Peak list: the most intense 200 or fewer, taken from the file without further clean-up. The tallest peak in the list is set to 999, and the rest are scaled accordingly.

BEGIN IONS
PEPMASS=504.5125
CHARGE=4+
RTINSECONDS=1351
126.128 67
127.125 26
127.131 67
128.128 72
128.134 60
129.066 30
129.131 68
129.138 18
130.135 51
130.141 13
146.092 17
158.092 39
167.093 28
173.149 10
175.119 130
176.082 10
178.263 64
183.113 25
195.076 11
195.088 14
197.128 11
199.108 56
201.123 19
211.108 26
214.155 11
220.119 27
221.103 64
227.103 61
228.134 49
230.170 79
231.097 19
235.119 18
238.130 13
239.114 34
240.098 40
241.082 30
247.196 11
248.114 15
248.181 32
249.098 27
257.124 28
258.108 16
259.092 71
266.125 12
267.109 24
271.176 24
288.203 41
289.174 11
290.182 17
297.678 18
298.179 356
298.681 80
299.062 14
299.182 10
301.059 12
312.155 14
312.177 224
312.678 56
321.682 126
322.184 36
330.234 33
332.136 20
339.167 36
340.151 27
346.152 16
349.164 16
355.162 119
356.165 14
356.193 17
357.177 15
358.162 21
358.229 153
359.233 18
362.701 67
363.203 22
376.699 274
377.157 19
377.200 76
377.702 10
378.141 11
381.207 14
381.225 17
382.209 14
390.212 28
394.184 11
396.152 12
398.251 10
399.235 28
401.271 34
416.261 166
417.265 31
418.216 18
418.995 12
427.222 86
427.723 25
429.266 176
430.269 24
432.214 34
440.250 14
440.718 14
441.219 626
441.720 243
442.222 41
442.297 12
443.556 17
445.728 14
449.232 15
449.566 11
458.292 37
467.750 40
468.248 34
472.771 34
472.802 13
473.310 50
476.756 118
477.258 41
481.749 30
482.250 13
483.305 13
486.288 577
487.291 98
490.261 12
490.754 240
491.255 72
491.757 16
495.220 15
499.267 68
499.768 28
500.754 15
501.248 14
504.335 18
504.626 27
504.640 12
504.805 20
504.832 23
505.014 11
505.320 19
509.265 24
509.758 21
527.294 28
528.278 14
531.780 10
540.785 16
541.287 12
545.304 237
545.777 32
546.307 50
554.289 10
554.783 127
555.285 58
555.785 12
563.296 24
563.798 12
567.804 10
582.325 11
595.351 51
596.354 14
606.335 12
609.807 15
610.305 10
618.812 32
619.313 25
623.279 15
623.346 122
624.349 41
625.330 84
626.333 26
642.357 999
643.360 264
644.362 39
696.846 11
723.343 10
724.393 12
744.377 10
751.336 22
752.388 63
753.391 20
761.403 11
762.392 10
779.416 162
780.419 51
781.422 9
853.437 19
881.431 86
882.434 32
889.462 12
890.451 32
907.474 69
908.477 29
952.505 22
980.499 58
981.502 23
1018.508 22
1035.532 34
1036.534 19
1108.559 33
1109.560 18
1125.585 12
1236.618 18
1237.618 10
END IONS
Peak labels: y1 +R = 175.119 | y2 +L = 288.203 | y3 +Q = 416.261 | y4 +E = 545.304 | y5 +P = 642.357 | y5++ = 321.682 | y6 +H = 779.416 | y6++ = 390.212 | y7 +Q = 907.474 | y8 +Q = 1035.532 | y9++ +V = 567.804 | y11++ +EE = 696.846 | b1 +[TMT6plex]-Q = 358.229 | b2 +A = 429.266 | b3 +G = 486.288 | b4 +H = 623.346 | b4++ = 312.177 | b5 +E = 752.388 | b5++ = 376.699 | b6 +E = 881.431 | b6++ = 441.219 | b7 +V = 980.499 | b7++ = 490.754 | b8 +Q = 1108.559 | b8++ = 554.783 | b9 +Q = 1236.618 | b9++ = 618.812 | y1-NH3 = 158.092 | y2-NH3 = 271.176 | y3-H2O = 398.251 | y3-NH3 = 399.235 | y4-H2O = 527.294 | y4-NH3 = 528.278 | y5-NH3 = 625.330 | y6-H2O = 761.403 | y6-NH3 = 762.392 | y6-H2O++ = 381.207 | y7-H2O = 889.462 | y7-NH3 = 890.451 | y7-NH3++ = 445.728 | y8-NH3 = 1018.508 | y8-H2O++ = 509.265 | y8-NH3++ = 509.758 | b6-H2O++ = 432.214 | b7-H2O++ = 481.749 | b8-H2O++ = 545.777 | b9-H2O++ = 609.807 | a1 = 330.234 | a2 = 401.271 | a3 = 458.292 | a4 = 595.351 | a5 = 724.393 | a6 = 853.437 | a7 = 952.505 | internal-AG = 129.066 | internal-GH-CO = 167.093 | internal-GH = 195.088 | internal-PE-CO = 199.108 | internal-PE = 227.103 | internal-VQ = 228.134 | internal-EE-CO = 231.097 | internal-HP = 235.119 | internal-QH-CO = 238.130 | internal-HE-CO = 239.114 | internal-EQ-H2O = 240.098 | internal-EE-H2O = 241.082 | internal-HE-H2O = 249.098 | internal-QQ = 257.124 | internal-EQ = 258.108 | internal-EE = 259.092 | internal-QH = 266.125 | internal-HE = 267.109 | internal-EVQ-H2O = 339.167 | internal-EEV-H2O = 340.151 | internal-PEQ = 355.162 | internal-VQQ = 356.193 | internal-EVQ = 357.177 | internal-EEV = 358.162 | internal-HEE-H2O = 378.141 | internal-QQH = 394.184 | internal-HEE = 396.152 | internal-PEQL = 468.248 | internal-HEEV = 495.220 | tag ion = 230.170 | reporter = 126.128 | reporter = 127.125 | reporter = 127.131 | reporter = 128.128 | reporter = 128.134 | reporter = 129.131 | reporter = 129.138 | reporter = 130.135 | reporter = 130.141 | b4++ isotope = 312.678 | y5++ isotope = 322.184 | internal-PEQ isotope = 356.165 | b1 isotope = 359.233 | b5++ isotope = 377.200 | b5++ 2nd isotope = 377.702 | y3 isotope = 417.265 | b2 isotope = 430.269 | b6++ isotope = 441.720 | b6++ 2nd isotope = 442.222 | b7-H2O++ isotope = 482.250 | b3 isotope = 487.291 | b7++ isotope = 491.255 | b7++ 2nd isotope = 491.757 | y4 isotope = 546.307 | b8++ isotope = 555.285 | b8++ 2nd isotope = 555.785 | a4 isotope = 596.354 | b9-H2O++ isotope = 610.305 | b9++ isotope = 619.313 | b4 isotope = 624.349 | y5-NH3 isotope = 626.333 | y5 isotope = 643.360 | y5 2nd isotope = 644.362 | b5 isotope = 753.391 | y6 isotope = 780.419 | y6 2nd isotope = 781.422 | b6 isotope = 882.434 | y7 isotope = 908.477 | b7 isotope = 981.502 | y8 isotope = 1036.534 | b8 isotope = 1109.560 | b9 isotope = 1237.618
Peptide: [TMT6plex]-QAGHEEVQQHPEQLR
Probability correct: 0.99
PTMs: a TMT 6/10/11-plex tag on the N-terminus
Formula: C82[13C]4H136N27[15N]O28
Error: +1.3 ppm
Explained intensity: 80%
From protein: Golgi integral membrane protein 4 (Golim4, G3HQ97)
Organism: Cricetulus griseus

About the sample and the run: The specimen is from Cricetulus griseus. The sample: tmt channels: CHO-K1-IgG cells, CHL-YN-IgG cells, lung tissue (triplicates); fraction: 12. Digestion: trypsin. The instrument was Orbitrap Fusion Lumos, and the fragmentation method was HCD.